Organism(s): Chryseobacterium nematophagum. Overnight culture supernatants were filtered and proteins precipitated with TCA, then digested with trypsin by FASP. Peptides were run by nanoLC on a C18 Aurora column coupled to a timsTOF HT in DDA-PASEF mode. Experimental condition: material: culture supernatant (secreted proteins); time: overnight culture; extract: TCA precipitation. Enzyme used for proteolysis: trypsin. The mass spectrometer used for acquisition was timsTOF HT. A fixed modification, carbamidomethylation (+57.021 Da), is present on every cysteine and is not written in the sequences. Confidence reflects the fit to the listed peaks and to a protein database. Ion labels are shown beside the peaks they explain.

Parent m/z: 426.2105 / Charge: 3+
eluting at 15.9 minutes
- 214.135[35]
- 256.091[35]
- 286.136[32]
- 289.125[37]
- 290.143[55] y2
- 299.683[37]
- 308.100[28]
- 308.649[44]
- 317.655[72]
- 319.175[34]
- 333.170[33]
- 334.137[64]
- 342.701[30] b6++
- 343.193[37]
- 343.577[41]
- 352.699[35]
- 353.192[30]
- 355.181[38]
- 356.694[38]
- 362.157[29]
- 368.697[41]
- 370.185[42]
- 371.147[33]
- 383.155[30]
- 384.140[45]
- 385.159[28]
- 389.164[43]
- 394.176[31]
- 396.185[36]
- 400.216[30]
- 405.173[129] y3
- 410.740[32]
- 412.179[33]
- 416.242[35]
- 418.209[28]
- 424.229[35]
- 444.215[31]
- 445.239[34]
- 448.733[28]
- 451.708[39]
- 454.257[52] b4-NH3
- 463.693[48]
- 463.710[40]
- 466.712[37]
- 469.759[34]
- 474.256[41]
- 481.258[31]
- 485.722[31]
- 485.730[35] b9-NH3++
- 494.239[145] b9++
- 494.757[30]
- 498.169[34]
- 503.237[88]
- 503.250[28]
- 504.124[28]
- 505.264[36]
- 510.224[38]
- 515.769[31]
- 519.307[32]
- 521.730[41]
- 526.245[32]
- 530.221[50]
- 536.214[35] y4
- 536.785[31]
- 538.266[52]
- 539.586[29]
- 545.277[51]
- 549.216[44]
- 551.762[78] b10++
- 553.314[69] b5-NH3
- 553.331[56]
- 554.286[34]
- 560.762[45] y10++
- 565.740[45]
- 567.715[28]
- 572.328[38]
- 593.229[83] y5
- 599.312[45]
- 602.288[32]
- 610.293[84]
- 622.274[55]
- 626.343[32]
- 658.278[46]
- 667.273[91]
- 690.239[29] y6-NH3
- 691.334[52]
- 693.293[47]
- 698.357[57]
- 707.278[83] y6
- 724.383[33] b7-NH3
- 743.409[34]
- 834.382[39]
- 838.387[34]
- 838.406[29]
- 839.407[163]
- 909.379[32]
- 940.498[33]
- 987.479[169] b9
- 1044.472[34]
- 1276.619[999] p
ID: RRGTVNGMDDR
Confidence in the match: almost certain
Intensity explained: 38%; Source protein: Elongation factor G (fusA, A0A3M7LG00); Residues: 639-649; Precursor neutral mass: 1275.610 Da; Stretches of unproven order: R2-V5